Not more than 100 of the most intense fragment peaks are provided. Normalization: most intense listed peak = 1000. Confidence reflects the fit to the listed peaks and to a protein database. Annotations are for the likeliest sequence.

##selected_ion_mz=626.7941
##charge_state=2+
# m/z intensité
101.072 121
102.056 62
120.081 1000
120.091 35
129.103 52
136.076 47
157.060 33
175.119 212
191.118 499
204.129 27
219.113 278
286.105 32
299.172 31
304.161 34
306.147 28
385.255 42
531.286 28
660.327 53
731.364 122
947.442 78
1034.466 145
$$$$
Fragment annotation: 175.119 y1 +R, 304.161 y2 +E, 531.286 y4 +NL, 660.327 y5 +E, 731.364 y6 +A, 947.442 y8 +SE, 1034.466 y9 +S, 219.113 b2 +FA, 306.147 b3 +S, 191.118 a2, 102.056 immonium E, 120.081 immonium F
Top candidate: FASSEAENLER
P(correct): 0.99
Next best: none found
Molecular formula: C52H81N15O21 | Calculated monoisotopic mass: 1251.5731 Da | Error: +0.4 ppm | Share of listed intensity explained: 86% | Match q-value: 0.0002 | Source protein: Importin N-terminal domain-containing protein (SMACR_03371, A0A8S8ZXC8) | Residues: 884-894 | Observed mass: 1251.574 Da

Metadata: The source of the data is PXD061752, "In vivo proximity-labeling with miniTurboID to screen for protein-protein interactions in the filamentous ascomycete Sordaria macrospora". Taxonomy: Sordaria macrospora. The sample: material: mycelium, biotin affinity-enriched proteins; medium: Biomalt maize medium. Proteins were digested with trypsin. MS/MS acquired on Q Exactive HF. Charge deconvolution was applied to those fragments whose charge was readable.